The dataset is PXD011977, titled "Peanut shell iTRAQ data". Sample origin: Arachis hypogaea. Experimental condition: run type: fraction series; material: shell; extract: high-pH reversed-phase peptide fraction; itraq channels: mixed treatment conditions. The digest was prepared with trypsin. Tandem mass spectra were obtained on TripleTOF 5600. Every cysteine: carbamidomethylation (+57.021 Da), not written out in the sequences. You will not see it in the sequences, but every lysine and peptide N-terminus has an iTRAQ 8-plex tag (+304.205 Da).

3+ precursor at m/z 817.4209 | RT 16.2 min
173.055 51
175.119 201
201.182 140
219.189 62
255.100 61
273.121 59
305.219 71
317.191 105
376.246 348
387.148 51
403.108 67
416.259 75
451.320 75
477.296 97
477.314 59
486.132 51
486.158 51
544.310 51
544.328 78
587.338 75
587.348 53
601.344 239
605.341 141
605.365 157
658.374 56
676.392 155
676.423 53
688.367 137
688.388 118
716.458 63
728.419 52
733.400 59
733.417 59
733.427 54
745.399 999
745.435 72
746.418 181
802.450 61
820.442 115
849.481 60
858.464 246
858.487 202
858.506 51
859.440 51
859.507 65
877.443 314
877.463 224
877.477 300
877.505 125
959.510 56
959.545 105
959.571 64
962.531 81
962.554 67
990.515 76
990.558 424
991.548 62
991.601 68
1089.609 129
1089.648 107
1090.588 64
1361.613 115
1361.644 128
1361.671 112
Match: ATQAGSGLVGDDDTLGSGGAVAAR
Conf.: confident, 99%
Modifications: only the fixed ones
Error: +2.3 ppm
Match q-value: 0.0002
Annotated peaks: 173.06: GD internal, 175.12: y1, 273.12: AGSG internal, 317.19: y3, 376.25: b1, 387.15: VGDD internal, 403.11: GDDD internal, 416.26: y4, 477.30: b2, 544.33: y6, 587.35: b3-H2O, 601.34: y7, 605.37: b3, 658.37: b4-H2O, 676.39: b4, 688.37: y8, 733.42: b5, 745.40: y9, 802.45: b6-H2O, 820.44: b6, 858.49: y10, 877.46: b7, 959.51: y11, 962.55: a8, 990.56: b8, 1089.61: b9, 1361.64: y15